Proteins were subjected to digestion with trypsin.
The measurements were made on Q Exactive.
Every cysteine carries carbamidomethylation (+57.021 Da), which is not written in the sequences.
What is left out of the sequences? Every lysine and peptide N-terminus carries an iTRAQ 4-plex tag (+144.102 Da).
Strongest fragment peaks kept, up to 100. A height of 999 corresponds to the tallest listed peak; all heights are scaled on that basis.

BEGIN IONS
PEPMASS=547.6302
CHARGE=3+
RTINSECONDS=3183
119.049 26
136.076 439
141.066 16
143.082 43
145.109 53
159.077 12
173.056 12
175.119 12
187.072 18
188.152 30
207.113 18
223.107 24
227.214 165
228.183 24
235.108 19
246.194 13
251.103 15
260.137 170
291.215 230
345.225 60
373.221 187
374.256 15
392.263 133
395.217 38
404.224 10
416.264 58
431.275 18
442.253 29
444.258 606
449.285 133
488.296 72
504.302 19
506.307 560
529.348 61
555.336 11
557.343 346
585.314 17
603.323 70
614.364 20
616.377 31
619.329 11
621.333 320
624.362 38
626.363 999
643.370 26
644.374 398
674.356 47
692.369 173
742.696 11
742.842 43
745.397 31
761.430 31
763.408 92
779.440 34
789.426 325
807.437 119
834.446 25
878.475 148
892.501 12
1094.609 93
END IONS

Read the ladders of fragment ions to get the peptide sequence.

The precursor has m/z 547.6302 and charge 3+, which gives a neutral mass of 1639.869 Da.

y series, reading in from the C-terminus, initial value water plus a proton (19.018):
y1 291.215: +272.197 = K(+144.10)
y2 392.263: +101.048 = T
y3 449.285: +57.022 = G
y4 506.307: +57.022 = G
y5 621.333: +115.026 = possibly D
y6 692.369: +71.036 = A
y7 763.408: +71.039 = A
y8 834.446: +71.038 = A
MH+ - last y ion: 806.43 = residues left unassigned

For the b series, read from the N-terminus and start from a proton (1.007):
b1 260.137: +259.130 = D with the terminal +144.10
b2 373.221: +113.084 = L/I
b3 444.258: +71.037 = A
b4 557.343: +113.085 = L/I
b5 644.374: +87.031 = S
b6 807.437: +163.063 = Y
b7 878.475: +71.038 = A

So far the sequence reads DLALSYAAA[115.026 Da]GGTK, with masses in place of the unread parts. Mass does not tell L from I, so L stands for either.

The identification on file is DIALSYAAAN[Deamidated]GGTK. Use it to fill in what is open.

Gap 115.026 -> N[Deamidated] (115.027)
The whole peptide comes to 1639.866 Da, against 1639.869 measured.

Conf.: 0.99
What each peak is:
- 136.076: imm. Y
- 141.066: int GT-H2O
- 143.082: int AA
- 145.109: intact tag
- 159.077: int GT
- 173.056: int N[Deamidated]G
- 187.072: int AN[Deamidated]
- 207.113: int YA-CO
- 223.107: int SY-CO
- 235.108: int YA
- 251.103: int SY
- 260.137: b1
- 291.215: y1
- 345.225: a2
- 373.221: b2
- 374.256: y2-H2O
- 392.263: y2
- 416.264: a3
- 431.275: y3-H2O
- 444.258: b3
- 449.285: y3
- 488.296: y4-H2O
- 506.307: y4
- 529.348: a4
- 557.343: b4
- 603.323: y5-H2O
- 616.377: a5
- 621.333: y5
- 626.363: b5-H2O
- 644.374: b5
- 674.356: y6-H2O
- 692.369: y6
- 745.397: y7-H2O
- 763.408: y7
- 779.440: a6
- 789.426: b6-H2O
- 807.437: b6
- 834.446: y8
- 878.475: b7